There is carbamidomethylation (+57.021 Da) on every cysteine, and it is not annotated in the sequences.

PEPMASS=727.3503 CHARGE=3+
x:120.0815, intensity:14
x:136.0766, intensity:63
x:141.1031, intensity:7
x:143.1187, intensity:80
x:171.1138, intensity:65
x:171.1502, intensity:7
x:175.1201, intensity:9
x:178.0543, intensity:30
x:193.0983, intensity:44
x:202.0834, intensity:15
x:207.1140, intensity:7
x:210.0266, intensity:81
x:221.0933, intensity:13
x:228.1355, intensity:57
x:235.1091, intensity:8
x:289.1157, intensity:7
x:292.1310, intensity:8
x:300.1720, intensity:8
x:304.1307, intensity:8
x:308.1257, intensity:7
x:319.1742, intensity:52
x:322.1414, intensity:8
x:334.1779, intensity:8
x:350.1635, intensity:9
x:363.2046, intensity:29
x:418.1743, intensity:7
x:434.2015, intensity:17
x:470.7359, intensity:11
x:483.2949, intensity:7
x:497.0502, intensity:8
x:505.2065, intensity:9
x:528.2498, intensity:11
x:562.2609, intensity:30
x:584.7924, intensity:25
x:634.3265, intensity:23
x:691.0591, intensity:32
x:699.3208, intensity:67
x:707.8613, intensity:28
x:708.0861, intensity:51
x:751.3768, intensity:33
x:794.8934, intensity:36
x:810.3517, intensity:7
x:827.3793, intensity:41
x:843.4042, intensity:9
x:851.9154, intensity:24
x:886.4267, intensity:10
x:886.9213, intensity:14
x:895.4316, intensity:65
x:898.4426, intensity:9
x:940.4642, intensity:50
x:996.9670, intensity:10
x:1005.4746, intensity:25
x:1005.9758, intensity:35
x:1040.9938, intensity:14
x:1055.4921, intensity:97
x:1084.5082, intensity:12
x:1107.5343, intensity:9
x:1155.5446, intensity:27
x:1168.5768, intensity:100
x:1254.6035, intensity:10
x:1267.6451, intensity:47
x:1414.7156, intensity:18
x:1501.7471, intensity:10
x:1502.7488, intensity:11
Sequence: VAGYSNSSFVIDLQHQDGSR
Confidence: firm, 99%
Modifications: none; Monoisotopic mass: 2179.0294 Da; Intensity explained: 80%; Bond coverage: 18 of 19; Protein match: S-layer protein (KsCSTR_09970, A0A6G7GLF5)
Assigned peaks:
ion	m/z
imm(F)	120.0815
imm(Y)	136.0766
a2	143.1187
b2	171.1138
y1	175.1201
int(GY-CO)	193.0983
int(SN)	202.0834
int(SF-CO)	207.1140
int(GY)	221.0933
b3	228.1355
int(SF)	235.1091
int(SNS)	289.1157
int(AGY)	292.1310
int(SSF-H2O)	304.1307
int(GYS)	308.1257
y3	319.1742
int(SSF)	322.1414
int(SFV)	334.1779
y6 2+	350.1635
y4	434.2015
y8 2+	470.7359
y9 2+	528.2498
y5	562.2609
y10 2+	584.7924
y11 2+	634.3265
y6	699.3208
y12 2+	707.8613
y13 2+	751.3768
y14 2+	794.8934
y7-NH3	810.3517
y7	827.3793
y15-NH3 2+	843.4042
y15 2+	851.9154
y16-H2O 2+	886.4267
y16-NH3 2+	886.9213
y16 2+	895.4316
y8	940.4642
y18-NH3 2+	996.9670
y18 2+	1005.4746
y18 2+ M+1	1005.9758
y19 2+	1040.9938
y9	1055.4921
y10	1168.5768
y11	1267.6451
y12	1414.7156
y13	1501.7471
y13 M+1	1502.7488

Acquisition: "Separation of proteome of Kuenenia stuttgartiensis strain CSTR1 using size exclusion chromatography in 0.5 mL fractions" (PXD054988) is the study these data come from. This sample is of Candidatus Kuenenia stuttgartensis origin. Conditions of this sample: run type: fraction series; strain: CSTR1; material: cell extract; extract: size exclusion fraction F3 (0.5 mL); fraction: F3. Digestion of the proteins employed trypsin. Which instrument and fragmentation? Orbitrap Fusion and HCD.